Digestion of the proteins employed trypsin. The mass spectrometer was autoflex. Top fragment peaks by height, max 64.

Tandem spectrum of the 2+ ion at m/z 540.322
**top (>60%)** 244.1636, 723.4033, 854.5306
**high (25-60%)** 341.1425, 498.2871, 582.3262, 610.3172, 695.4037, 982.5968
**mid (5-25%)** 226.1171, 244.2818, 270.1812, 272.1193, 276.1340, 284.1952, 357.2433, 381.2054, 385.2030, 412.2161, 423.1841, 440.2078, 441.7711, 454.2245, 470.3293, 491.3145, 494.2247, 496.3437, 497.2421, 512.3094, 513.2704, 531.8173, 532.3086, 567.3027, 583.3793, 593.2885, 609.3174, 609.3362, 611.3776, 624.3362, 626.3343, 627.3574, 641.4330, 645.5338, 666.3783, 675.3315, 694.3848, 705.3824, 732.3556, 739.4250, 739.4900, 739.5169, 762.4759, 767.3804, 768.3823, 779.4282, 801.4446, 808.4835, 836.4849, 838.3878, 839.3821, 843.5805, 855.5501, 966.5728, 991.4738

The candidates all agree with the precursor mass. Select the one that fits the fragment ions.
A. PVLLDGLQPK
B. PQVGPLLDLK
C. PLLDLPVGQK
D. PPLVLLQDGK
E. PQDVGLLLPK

Candidate E: PQDVGLLLPK. Matched b and y ions stand at 3 for A, 3 for B, 1 for C, 1 for D and 13 for E.

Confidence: secure
Ions assigned: 244.1636 -> y2, 723.4033 -> b7, 854.5306 -> y8, 695.4037 -> a7, 610.3172 -> b6, 341.1425 -> b3, 982.5968 -> y9, 582.3262 -> a6, 440.2078 -> b4, 412.2161 -> a4, 423.1841 -> b4-17, 836.4849 -> b8, 284.1952 -> int GLL, 593.2885 -> b6-17, 270.1812 -> int VGL, 808.4835 -> a8, 739.5169 -> y7, 470.3293 -> y4, 357.2433 -> y3, 226.1171 -> b2, 497.2421 -> b5, 705.3824 -> b7-18, 531.8173 -> prec-17^2+